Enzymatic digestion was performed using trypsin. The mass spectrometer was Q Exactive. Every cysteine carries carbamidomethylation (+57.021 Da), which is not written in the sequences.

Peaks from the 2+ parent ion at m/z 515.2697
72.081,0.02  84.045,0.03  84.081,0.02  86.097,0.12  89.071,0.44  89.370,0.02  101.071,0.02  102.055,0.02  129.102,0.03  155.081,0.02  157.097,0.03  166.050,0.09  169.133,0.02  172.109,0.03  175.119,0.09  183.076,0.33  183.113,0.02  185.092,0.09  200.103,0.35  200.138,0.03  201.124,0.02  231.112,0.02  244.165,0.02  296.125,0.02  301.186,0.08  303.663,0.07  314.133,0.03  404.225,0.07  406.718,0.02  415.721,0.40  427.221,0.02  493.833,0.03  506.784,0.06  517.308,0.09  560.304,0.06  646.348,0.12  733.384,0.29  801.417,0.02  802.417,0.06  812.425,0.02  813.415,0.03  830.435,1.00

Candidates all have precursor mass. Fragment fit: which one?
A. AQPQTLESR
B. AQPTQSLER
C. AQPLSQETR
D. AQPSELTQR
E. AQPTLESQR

D fits best. Matched b and y ions by option: 5 for A, 5 for B, 5 for C, 8 for D and 5 for E.

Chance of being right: 99%
Fragment annotation: y1+ 175.12; y3+ 404.23; y4+ 517.31; y5+ 646.35; y6+ 733.38; y7+ 830.44; y7++ 415.72; b2+ 200.10; y7-H2O+ 812.43; y7-NH3+ 813.42; y7-H2O++ 406.72; b2-NH3+ 183.08; a2+ 172.11; internal PS-CO 157.10; internal PS 185.09; internal PSE-H2O 296.13; internal PSE 314.13; internal PSEL 427.22; imm E-H2O 84.05; imm L/I 86.10; imm Q 101.07; imm E 102.06